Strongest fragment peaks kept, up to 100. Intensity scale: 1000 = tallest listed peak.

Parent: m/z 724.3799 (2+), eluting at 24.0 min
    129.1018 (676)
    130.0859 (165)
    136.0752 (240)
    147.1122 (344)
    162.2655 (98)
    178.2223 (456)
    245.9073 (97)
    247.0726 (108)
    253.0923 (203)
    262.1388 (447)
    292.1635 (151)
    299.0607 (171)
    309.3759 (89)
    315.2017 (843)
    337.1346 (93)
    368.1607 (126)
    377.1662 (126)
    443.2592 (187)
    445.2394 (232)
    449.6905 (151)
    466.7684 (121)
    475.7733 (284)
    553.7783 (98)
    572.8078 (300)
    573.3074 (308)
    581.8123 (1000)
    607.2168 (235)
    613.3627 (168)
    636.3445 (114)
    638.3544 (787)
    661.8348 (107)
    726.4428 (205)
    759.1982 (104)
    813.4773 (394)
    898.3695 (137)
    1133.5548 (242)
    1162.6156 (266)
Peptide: GDIPDHSIAVGAPAK
Estimated probability: 99%
Alternative assignments: none in contention
Formula: C63H102N18O21
Precursor error: -1.0 ppm
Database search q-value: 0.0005
Order taken from the database: G1-D2, P4-D5, A9-V10, G11-A12, P13-A14
Interpreted peaks:
m/z 581.8123: y12++
m/z 315.2017: y3+
m/z 638.3544: y13++
m/z 129.1018: y1-H2O+
m/z 813.4773: y9+
m/z 147.1122: y1+
m/z 573.3074: y12-H2O++ 13C
m/z 572.8078: y12-H2O++
m/z 475.7733: y10++
m/z 1162.6156: y12+
m/z 1133.5548: b12+
m/z 726.4428: y8+
m/z 253.0923: DH internal
m/z 443.2592: y5+
m/z 613.3627: y7+
m/z 130.0859: y1-NH3+
m/z 466.7684: y10-H2O++

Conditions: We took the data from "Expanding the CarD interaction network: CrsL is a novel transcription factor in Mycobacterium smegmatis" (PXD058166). Sample origin: Mycolicibacterium smegmatis. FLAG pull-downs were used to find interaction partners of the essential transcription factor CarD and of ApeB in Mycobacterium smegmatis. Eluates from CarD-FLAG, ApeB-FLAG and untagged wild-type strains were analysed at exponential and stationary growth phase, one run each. Sample details: material: cells; genotype: CarD-FLAG; treatment: anhydrotetracycline induction; dose: 1 ng/mL anhydrotetracycline; time: stationary phase (24 h); medium: Middlebrook 7H9 with 0.2% glycerol and 0.05% Tween 80; extract: anti-FLAG immunoprecipitation eluate. Digestion protease: trypsin. Instrument: Orbitrap Fusion Lumos, HCD.